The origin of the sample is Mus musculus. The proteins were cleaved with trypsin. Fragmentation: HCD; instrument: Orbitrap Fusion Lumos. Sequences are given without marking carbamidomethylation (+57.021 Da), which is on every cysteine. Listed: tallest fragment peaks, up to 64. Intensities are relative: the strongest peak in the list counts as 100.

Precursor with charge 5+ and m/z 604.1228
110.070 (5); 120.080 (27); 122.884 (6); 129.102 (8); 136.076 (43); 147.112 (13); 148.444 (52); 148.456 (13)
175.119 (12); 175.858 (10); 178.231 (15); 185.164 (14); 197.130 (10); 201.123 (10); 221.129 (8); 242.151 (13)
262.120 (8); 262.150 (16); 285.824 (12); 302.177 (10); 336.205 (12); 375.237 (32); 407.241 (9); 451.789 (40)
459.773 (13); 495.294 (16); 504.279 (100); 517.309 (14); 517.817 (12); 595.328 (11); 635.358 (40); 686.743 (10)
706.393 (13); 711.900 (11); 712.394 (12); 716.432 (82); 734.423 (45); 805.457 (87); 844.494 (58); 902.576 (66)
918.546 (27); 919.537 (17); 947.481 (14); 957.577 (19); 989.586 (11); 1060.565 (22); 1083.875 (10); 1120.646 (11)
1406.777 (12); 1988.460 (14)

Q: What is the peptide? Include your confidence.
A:
* VVHAVEVALATFNAESNGSYLQLVEISR: very high, 99%

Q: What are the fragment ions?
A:
ion	m/z
immonium H	110.070
immonium F	120.080
immonium Y	136.076
y1	175.119
int IS	201.123
int LQ	242.151
int FN	262.120
y2	262.150
y5^2	302.177
b3	336.205
y3	375.237
b4	407.241
b9^2	459.773
b10^2	495.294
y4	504.279
y10-H2O^2	595.328
b6	635.358
b14^2	711.900
y6	716.432
b7	734.423
b8	805.457
y7	844.494
b9	918.546
y8	957.577
b10	989.586
y9	1120.646

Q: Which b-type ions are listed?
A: b3, b4, b6, b7, b8, b9, b10 and b14.

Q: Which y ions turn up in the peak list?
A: y1, y2, y3, y4, y5, y6, y7, y8 and y9.

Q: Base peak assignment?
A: The m/z 504.279 peak is y4, meaning the last 4 residues (EISR), charge 1+.

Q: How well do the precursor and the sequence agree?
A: Error in ppm: +3.7 (calculated m/z 604.1206).